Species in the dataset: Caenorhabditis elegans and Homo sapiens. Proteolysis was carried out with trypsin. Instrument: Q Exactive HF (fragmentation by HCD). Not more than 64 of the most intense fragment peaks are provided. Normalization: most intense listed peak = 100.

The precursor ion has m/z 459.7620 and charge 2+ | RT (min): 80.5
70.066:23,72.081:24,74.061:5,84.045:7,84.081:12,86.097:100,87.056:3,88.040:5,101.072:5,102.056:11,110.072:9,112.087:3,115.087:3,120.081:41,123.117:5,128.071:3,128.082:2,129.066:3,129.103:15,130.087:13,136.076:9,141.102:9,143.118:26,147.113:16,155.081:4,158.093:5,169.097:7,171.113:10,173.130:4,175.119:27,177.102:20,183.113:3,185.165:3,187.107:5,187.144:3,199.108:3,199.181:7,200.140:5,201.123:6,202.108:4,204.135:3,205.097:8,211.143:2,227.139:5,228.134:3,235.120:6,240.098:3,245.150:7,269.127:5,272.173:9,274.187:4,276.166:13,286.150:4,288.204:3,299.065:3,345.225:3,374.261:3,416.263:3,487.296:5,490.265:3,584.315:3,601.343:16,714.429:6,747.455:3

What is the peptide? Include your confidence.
{"GFINALQR": 0.99}

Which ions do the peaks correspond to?
y1 175.119 | y3 416.263 | y4 487.296 | y5 601.343 | y6 714.429 | b2 205.097 | y1-NH3 158.093 | y2-NH3 286.150 | y5-NH3 584.315 | a2 177.102 | internal IN-CO 200.140 | internal IN 228.134 | imm. Q-NH3 84.045 | imm. L/I 86.097 | imm. N 87.056 | imm. Q 101.072 | imm. R-NH3 112.087 | imm. F 120.081

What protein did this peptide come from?
Peptidase M3A/M3B catalytic domain-containing protein (eelo-2, O62512, Caenorhabditis elegans), residues 369 to 376.

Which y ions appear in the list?
y1, y3, y4, y5 and y6.

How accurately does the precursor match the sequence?
The computed m/z is 459.7614; the error is therefore +1.2 ppm.

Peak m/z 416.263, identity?
The peak at m/z 416.263 comes from y3, that is, the last 3 residues (LQR), charge 1+.